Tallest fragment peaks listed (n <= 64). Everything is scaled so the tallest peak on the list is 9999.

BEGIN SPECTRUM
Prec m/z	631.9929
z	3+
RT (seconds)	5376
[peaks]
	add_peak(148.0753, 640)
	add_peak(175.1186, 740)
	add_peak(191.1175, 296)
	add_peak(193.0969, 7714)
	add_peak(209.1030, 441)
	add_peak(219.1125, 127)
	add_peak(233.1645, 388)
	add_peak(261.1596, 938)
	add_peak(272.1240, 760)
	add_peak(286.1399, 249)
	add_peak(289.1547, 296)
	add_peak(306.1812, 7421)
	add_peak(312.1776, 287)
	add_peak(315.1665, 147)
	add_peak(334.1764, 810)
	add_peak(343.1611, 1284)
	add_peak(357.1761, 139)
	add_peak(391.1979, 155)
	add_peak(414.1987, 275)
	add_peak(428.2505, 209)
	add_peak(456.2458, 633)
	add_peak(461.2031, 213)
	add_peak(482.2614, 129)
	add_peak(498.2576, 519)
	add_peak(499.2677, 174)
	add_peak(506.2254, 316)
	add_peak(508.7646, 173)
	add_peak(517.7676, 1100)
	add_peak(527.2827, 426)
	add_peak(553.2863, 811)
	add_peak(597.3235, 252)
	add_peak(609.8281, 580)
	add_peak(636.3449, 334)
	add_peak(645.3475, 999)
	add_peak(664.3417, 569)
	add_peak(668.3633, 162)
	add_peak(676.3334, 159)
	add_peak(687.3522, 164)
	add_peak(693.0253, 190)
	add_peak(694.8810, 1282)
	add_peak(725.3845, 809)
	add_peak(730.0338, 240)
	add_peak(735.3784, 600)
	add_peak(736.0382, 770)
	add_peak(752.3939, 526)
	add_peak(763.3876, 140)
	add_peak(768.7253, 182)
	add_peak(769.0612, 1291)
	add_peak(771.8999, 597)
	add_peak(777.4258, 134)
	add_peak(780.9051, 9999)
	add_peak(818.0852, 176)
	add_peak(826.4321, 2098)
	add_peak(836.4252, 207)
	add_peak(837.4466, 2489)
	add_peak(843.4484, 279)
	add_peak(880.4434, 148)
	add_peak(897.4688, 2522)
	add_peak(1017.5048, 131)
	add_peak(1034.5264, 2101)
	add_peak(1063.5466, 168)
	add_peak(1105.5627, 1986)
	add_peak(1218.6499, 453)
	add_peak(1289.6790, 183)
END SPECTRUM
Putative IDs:
  [+57.0215]-YLGDVAIAHATGAVWHR [0.80]
Precursor neutral mass: 1892.957 Da
Explained peaks: y1 (175.1186); y2 (312.1776); y3 (498.2576); y4 (597.3235); y5 (668.3633); y6 (725.3845); y7 (826.4321); y8 (897.4688); y9 (1034.5264); y9++ (517.7676); y10 (1105.5627); y10++ (553.2863); y11 (1218.6499); y11++ (609.8281); y12 (1289.6790); y12++ (645.3475); y13++ (694.8810); y14++ (752.3939); y15++ (780.9051); y16++ (837.4466); b2 (334.1764); b3 (391.1979); b4 (506.2254); b6 (676.3334); y8-NH3 (880.4434); y9-NH3 (1017.5048); y9-H2O++ (508.7646); y12-H2O++ (636.3449); y15-H2O++ (771.8999); a1 (193.0969); a2 (306.1812); internal AH (209.1030); internal GDV (272.1240); internal LGD (286.1399); internal GDVA (343.1611)

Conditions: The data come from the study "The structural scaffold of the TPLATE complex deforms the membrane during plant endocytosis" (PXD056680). Organism of origin: Arabidopsis thaliana. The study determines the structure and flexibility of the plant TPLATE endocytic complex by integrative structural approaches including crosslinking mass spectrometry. Digestion protease: trypsin.